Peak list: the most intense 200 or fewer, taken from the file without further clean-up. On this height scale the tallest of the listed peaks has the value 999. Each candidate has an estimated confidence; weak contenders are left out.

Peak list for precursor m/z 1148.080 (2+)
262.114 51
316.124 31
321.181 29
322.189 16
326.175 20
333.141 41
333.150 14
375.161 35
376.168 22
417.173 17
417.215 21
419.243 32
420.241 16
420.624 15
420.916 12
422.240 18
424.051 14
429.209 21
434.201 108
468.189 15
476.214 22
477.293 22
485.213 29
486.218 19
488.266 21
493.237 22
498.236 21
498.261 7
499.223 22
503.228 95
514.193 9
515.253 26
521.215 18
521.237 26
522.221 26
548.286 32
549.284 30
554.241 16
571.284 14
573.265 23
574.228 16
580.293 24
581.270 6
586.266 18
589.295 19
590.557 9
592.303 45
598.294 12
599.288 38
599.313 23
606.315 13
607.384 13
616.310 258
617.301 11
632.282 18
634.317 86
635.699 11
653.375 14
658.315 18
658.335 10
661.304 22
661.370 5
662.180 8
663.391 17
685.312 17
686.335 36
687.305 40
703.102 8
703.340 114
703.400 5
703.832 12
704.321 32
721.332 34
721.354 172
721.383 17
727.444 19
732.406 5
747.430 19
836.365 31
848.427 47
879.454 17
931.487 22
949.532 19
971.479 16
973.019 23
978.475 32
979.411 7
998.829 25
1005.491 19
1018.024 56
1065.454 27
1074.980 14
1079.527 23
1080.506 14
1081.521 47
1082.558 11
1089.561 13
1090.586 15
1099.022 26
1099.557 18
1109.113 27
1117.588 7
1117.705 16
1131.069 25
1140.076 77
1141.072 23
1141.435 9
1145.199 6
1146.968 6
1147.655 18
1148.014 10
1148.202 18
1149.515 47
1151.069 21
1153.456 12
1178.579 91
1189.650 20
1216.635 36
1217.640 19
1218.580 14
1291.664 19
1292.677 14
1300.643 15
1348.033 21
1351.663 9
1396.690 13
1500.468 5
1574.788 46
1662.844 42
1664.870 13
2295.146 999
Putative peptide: NFATSISPWIVTMDALEPFR
ID confidence: 99%
Formula: C106H159N25O30S
Calculated monoisotopic mass: 2294.1405 Da
Explained intensity: 55%
Bond coverage: 15 of 19
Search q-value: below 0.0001
Precursor neutral mass: 2294.145 Da
Fragment ions: 322.189: y2+, 419.243: y3+, 548.286: y4+, 661.370: y5+, 732.406: y6+, 978.475: y8+, 1079.527: y9+, 1178.579: y10+, 1291.664: y11+, 1574.788: y13+, 931.487: y16++, 262.114: b2+, 333.150: b3+, 434.201: b4+, 521.237: b5+, 634.317: b6+, 721.354: b7+, 1117.588: b10+, 1216.635: b11+, 879.454: y15-NH3++, 1082.558: y19-NH3++, 316.124: b3-NH3+, 417.173: b4-NH3+, 503.228: b5-H2O+, 616.310: b6-H2O+, 617.301: b6-NH3+, 703.340: b7-H2O+, 704.321: b7-NH3+, 1099.557: b10-H2O+, 1300.643: b12-NH3+, 2295.146: p+, 1217.640: b11+ iso1, 1292.677: y11+ iso1

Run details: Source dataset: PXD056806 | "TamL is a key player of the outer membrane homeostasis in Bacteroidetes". The biological material was derived from Flavobacterium johnsoniae. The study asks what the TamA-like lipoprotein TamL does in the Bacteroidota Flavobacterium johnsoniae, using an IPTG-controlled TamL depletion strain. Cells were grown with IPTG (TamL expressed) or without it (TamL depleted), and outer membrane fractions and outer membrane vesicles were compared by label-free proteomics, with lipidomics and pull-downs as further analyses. Sample conditions: medium: CYE medium. Proteins were digested with trypsin. Acquisition was done on timsTOF Pro.